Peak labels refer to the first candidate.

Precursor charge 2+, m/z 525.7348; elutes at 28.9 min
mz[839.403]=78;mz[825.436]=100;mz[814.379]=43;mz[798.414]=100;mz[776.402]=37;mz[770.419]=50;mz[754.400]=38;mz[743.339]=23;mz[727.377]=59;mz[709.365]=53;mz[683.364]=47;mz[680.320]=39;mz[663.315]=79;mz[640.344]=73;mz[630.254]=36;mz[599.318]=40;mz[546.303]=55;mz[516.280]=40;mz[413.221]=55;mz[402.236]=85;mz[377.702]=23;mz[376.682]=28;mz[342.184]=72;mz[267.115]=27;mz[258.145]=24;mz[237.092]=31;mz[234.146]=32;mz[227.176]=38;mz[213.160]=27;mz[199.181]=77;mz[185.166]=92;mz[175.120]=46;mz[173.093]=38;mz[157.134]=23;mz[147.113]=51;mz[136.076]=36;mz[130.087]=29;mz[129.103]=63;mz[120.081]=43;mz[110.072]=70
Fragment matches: 237.092 -> y2 +M[Oxidation]A | 630.254 -> b5 | 743.339 -> b6 +I | 814.379 -> b7 +A | 173.093 -> y2-CH4SO | 110.072 -> immonium H | 120.081 -> immonium F
Ranking:
#1 FSHEEIAM[Oxidation]A (tentative)
Observed mass: 1049.455 Da

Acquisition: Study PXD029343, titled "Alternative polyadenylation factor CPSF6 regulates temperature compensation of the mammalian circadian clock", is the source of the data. Organism(s): Homo sapiens. The sample: strain: U-2 OS; material: cells. Peptides were generated by digestion with trypsin. MS/MS on Q Exactive HF, fragmentation by HCD.